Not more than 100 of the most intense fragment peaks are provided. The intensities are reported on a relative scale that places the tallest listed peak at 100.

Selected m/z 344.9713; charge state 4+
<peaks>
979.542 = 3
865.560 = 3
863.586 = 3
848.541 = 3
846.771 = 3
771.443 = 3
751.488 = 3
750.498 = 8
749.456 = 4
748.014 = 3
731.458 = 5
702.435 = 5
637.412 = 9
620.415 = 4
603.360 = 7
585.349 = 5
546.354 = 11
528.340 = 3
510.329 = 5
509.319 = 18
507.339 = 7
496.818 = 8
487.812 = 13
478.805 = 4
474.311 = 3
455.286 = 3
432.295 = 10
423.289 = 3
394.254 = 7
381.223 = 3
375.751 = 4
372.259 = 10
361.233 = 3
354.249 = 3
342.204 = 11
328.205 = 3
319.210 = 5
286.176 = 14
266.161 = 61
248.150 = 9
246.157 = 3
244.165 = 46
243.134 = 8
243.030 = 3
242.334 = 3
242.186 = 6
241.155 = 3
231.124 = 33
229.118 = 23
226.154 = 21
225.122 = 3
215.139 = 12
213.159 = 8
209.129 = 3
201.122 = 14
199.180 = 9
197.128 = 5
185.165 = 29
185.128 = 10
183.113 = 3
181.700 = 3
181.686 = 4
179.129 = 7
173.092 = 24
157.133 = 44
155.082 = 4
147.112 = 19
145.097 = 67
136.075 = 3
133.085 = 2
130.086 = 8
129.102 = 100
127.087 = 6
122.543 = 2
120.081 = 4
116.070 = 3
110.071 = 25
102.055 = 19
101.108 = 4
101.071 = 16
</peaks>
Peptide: TALVELLKHKPK (confident)
PTMs: none
Calculated mass: 1375.8551 Da
Matched intensity: 53%
Bond coverage: 10 of 11
Protein match: Albumin (ALB, P02769)
Location: 550-561
Taxon: Bos taurus
Neutral mass: 1375.856 Da
Specificity: one end was not made by the enzyme
Stretches of unproven order: T1-A2
Peak assignments:
y1-H2O: 129.10
a2: 145.10
y2: 244.17
immonium H: 110.07
b2: 173.09
y2-H2O: 226.15
immonium E: 102.06
y1: 147.11
y4: 509.32
b3: 286.18
y8-H2O^2: 487.81
internal LVE: 342.20
y9^2: 546.35
y7^2: 432.30
y3: 372.26
y5: 637.41
y1-NH3: 130.09
y6: 750.50
y8^2: 496.82
internal KHK: 394.25
internal LKHK: 507.34
y5^2: 319.21
y6^2: 375.75
b2-H2O: 155.08
immonium K: 101.11
internal LVEL: 455.29
y3-H2O: 354.25
y7: 863.59

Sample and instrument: Material from Mus musculus was analysed. The study asks whether galectin-3 released by differentiating or mechanically strained muscle cells acts as a myokine that impairs osteoblast differentiation. Proteomics covered secretomes of differentiating C2C12 myoblasts and lysates of MC-3T3 osteoblast progenitors differentiated for 0 or 3 days with or without recombinant galectin-3. Digestion was done with trypsin. The instrument used was Q Exactive.